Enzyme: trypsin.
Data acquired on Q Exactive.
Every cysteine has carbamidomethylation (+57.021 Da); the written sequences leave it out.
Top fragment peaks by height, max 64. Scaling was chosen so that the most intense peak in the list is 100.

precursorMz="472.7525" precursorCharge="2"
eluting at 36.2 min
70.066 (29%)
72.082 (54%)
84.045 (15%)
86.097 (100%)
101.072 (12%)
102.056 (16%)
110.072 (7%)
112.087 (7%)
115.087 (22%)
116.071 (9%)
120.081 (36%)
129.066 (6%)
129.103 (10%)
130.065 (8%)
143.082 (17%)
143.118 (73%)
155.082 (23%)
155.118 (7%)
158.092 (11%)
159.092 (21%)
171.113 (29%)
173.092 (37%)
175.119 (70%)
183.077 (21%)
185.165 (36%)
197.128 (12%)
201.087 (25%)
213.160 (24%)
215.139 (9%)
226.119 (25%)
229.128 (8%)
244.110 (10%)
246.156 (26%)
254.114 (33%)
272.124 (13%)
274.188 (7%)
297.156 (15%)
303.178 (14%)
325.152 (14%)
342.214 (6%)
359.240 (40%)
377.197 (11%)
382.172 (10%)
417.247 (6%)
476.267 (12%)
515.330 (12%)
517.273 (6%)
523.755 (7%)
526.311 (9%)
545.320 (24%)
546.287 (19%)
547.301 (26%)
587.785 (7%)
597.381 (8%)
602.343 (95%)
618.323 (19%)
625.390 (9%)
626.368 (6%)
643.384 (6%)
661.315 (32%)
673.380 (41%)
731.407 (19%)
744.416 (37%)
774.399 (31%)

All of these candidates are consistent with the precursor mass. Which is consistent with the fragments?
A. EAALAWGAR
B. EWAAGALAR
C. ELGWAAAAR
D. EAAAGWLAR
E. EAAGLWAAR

Candidate D, EAAAGWLAR. Count the b and y ions that match: 7 for A, 3 for B, 2 for C, 9 for D and 6 for E.

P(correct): 0.99
Peak annotations: {"y1 +R": 175.119, "y2 +A": 246.156, "y3 +L": 359.240, "y4 +W": 545.320, "y5 +G": 602.343, "y6 +A": 673.380, "y7 +A": 744.416, "b2 +EA": 201.087, "b3 +A": 272.124, "y1-NH3": 158.092, "y2-NH3": 229.128, "y3-NH3": 342.214, "b2-H2O": 183.077, "b3-H2O": 254.114, "b4-H2O": 325.152, "b5-H2O": 382.172, "a1": 102.056, "a2": 173.092, "int AG-CO": 101.072, "int AA-CO": 115.087, "int AG": 129.066, "int AA": 143.082, "int GW": 244.110, "imm E-H2O": 84.045, "imm L/I": 86.097, "imm R-NH3": 112.087, "imm W": 159.092}